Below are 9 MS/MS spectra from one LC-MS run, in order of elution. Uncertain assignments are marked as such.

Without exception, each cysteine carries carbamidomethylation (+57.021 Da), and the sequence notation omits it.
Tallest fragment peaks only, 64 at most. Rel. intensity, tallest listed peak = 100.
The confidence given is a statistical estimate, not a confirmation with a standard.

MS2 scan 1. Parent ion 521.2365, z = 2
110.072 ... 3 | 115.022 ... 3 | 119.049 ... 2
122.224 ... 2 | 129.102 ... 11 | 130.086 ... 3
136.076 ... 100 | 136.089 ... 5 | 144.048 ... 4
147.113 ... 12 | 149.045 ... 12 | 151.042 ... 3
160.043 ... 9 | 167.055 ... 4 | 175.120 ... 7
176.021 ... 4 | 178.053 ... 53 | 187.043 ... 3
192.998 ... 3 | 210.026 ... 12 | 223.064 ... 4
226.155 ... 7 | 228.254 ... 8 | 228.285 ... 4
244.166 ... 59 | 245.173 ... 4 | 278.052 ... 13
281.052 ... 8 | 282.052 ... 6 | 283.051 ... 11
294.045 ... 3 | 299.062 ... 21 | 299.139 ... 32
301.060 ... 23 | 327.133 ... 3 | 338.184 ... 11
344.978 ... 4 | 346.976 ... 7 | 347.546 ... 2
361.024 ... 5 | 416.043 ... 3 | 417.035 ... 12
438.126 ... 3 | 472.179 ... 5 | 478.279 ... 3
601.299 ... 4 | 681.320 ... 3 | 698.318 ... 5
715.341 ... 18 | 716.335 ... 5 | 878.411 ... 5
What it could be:
#1 YYNGNADPK - highly likely, 90%
Precursor mass error: +2.0 ppm | Bonds covered: 5 of 8
Fragment assignments:
147.113,y1
244.166,y2
601.299,y6
715.341,y7
878.411,y8
327.133,b2
129.102,y1-H2O
130.086,y1-NH3
226.155,y2-H2O
698.318,y7-NH3
299.139,a2
136.076,imm Y

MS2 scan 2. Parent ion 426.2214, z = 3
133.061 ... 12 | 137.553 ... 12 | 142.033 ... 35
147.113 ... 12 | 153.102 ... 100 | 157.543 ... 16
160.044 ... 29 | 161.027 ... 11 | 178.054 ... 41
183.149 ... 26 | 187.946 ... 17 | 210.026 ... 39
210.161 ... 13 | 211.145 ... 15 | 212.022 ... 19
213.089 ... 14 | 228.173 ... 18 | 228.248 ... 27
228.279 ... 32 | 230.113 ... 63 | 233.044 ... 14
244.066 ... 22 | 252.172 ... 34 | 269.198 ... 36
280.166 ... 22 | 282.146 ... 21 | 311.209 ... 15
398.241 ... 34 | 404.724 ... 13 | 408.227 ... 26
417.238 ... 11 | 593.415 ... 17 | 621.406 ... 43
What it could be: unidentified

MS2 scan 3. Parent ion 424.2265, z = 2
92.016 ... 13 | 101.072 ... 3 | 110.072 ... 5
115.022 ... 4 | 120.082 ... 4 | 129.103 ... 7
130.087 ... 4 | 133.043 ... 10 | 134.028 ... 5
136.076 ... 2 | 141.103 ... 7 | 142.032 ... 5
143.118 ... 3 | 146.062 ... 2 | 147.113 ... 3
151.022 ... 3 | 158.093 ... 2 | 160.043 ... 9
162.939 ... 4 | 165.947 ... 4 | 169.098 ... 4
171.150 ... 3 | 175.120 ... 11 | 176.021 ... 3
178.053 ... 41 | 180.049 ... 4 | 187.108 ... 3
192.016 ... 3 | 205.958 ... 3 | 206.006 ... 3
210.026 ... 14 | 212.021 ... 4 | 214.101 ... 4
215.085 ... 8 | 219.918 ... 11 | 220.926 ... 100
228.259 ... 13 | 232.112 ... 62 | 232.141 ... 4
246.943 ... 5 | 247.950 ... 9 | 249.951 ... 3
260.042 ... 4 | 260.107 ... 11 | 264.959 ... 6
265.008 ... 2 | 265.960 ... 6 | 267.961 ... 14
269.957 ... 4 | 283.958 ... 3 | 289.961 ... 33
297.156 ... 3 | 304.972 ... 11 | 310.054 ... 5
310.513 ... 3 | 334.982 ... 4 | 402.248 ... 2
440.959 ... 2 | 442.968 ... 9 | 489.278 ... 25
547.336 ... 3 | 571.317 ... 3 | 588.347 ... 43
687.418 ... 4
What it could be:
#1 CVVGASVR - more likely than not, 65%
Fragment assignments:
175.120,y1
489.278,y5
588.347,y6
687.418,y7
260.107,b2
158.093,y1-NH3
571.317,y6-NH3
133.043,a1
232.112,a2

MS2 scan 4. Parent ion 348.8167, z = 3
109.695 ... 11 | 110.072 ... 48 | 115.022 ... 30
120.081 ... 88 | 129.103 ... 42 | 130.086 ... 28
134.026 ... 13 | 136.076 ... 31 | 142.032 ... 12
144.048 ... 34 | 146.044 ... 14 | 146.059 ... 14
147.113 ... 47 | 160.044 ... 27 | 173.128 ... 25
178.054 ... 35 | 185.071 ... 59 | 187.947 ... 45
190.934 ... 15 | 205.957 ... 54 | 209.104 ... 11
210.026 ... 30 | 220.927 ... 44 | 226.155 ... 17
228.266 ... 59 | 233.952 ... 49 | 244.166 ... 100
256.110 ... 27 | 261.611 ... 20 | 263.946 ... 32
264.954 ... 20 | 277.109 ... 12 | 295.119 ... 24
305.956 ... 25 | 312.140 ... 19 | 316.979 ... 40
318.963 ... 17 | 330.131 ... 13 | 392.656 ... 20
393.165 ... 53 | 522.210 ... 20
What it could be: no confident match

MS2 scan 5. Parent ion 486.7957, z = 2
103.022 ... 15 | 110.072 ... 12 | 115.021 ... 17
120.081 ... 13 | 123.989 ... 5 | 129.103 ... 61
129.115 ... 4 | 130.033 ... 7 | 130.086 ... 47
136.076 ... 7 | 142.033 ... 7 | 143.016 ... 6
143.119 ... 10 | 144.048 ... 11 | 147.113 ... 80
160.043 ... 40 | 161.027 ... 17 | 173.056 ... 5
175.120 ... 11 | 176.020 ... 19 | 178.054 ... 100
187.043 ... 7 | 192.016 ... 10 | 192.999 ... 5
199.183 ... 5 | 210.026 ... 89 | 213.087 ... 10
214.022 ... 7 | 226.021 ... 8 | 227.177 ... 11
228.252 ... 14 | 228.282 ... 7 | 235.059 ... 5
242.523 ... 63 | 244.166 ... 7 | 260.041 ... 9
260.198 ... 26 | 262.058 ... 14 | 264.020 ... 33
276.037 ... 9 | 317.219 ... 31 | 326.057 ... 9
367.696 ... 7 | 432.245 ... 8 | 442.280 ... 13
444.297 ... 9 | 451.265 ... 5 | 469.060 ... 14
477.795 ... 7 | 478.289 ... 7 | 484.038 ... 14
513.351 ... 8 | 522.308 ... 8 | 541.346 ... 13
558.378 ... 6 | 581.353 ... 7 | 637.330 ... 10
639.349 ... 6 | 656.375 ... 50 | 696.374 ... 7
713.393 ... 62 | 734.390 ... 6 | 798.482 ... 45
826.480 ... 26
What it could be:
#1 RVSVVDGLK - highly likely, 90%
Precursor mass error: +0.5 ppm | Bonds covered: 5 of 8 | From protein: Centromere-associated protein E isoform X1 (LOC112452028, A0A6J1PEB3)
Fragment assignments:
147.113,y1
260.198,y2
317.219,y3
432.245,y4
442.280,b4
541.346,b5
656.375,b6
713.393,b7
826.480,b8
129.103,y1-H2O
130.086,y1-NH3
639.349,b6-NH3
696.374,b7-NH3
129.115,a1
513.351,a5
798.482,a8
477.795,p-H2O²⁺

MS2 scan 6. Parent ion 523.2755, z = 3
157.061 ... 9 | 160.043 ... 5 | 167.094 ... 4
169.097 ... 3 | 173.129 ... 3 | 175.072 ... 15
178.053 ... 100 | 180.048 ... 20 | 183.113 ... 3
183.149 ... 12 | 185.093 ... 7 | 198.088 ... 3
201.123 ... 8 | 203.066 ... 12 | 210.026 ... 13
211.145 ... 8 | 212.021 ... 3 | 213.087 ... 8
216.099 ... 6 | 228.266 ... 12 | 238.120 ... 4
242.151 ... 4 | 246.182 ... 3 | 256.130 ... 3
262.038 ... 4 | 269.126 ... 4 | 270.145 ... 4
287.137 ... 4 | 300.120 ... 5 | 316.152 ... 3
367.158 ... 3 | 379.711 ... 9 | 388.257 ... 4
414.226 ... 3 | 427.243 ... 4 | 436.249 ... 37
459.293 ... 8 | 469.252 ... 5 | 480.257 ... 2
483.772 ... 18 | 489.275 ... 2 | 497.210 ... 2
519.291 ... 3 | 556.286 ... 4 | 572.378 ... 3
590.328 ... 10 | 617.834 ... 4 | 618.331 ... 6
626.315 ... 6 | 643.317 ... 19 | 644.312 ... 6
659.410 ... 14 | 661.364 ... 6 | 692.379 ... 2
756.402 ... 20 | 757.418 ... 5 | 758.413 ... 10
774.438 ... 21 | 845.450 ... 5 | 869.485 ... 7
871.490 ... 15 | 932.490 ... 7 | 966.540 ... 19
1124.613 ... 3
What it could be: unknown

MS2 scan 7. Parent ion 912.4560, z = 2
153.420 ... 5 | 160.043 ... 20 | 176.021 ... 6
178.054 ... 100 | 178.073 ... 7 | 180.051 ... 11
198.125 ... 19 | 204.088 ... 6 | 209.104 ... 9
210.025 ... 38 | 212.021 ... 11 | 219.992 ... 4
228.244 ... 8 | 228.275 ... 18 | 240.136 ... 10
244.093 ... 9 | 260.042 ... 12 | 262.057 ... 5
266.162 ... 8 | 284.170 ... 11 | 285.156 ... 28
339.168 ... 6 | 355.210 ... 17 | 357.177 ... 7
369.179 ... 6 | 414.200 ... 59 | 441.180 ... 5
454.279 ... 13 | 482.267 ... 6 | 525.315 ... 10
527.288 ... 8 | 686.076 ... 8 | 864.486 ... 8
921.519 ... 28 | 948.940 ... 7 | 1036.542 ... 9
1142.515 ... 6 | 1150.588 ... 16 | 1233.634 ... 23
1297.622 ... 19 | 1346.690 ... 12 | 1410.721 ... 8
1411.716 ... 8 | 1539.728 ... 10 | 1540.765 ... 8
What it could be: no confident match

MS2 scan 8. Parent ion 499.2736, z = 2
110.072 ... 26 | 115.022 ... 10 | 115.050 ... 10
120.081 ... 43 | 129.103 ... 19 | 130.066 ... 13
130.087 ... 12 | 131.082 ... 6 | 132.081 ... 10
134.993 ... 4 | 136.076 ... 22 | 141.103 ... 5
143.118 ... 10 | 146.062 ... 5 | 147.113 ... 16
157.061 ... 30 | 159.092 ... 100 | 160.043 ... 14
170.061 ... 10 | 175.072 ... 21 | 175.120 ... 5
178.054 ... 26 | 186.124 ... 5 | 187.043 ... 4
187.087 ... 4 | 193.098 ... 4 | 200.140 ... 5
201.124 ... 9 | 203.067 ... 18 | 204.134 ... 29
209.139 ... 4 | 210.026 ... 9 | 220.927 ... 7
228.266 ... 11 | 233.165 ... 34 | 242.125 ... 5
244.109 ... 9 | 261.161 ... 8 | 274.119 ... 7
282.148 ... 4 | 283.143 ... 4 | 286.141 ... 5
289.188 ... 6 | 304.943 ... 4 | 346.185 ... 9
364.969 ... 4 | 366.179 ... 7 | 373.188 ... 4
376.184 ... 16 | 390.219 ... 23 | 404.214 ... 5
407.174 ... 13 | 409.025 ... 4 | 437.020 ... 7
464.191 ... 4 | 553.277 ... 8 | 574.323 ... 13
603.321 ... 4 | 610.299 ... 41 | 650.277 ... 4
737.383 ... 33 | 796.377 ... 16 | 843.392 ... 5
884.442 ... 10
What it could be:
#1 IFYGLDAAK - highly likely, 90%
Precursor mass error: +4.6 ppm | Bonds covered: 6 of 8
Fragment assignments:
147.113,y1
289.188,y3
404.214,y4
574.323,y6
737.383,y7
884.442,y8
261.161,b2
129.103,y1-H2O
130.087,y1-NH3
200.140,y2-H2O
201.124,y2-NH3
233.165,a2
286.141,GLD internal
120.081,imm F
136.076,imm Y

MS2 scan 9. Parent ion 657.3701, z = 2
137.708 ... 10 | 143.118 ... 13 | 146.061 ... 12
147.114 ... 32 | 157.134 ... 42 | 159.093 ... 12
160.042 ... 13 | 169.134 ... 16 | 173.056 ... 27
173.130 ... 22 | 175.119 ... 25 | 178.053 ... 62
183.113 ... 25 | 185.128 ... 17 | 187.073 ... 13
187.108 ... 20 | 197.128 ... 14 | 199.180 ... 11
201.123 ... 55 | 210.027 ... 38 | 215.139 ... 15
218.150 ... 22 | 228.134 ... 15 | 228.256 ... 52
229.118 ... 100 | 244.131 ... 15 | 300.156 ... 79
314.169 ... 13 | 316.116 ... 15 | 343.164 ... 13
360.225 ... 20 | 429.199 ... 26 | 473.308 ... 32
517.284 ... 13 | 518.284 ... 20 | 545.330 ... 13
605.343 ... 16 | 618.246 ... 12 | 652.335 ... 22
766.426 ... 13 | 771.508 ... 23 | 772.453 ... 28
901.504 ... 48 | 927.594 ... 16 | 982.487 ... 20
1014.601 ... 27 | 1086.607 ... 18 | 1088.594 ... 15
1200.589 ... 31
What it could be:
#1 IDALEADIIAAAK - almost certain, 98%
Precursor mass error: +1.4 ppm | Bonds covered: 8 of 12
Fragment assignments:
147.114,y1
218.150,y2
360.225,y4
473.308,y5
772.453,y8
901.504,y9
1014.601,y10
229.118,b2
300.156,b3
201.123,a2
314.169,ALE internal
316.116,EAD internal
429.199,DALE internal

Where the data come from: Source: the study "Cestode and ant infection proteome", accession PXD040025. Taxonomy: Temnothorax nylanderi. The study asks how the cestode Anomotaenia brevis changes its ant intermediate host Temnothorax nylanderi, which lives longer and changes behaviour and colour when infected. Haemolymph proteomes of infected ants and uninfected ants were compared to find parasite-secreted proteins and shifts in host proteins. For digestion, trypsin was used. MS/MS on Q Exactive HF, fragmentation by HCD.